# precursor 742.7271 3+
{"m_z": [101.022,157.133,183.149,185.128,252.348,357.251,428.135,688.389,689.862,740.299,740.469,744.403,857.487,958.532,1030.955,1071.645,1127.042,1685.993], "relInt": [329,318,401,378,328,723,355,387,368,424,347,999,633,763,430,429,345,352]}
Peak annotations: 357.25 (y3) | 744.40 (y7) | 857.49 (y8) | 958.53 (y9)
Peptide: VGDTIVSGPEAEITIGNCLPLK 60%

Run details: The specimen is from Eubacterium maltosivorans. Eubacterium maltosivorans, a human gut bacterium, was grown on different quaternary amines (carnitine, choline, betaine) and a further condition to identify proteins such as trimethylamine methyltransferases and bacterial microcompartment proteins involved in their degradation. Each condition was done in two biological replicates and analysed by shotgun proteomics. Cleavage enzyme: trypsin. Precursors were fragmented using HCD; instrument: Orbitrap Exploris 480.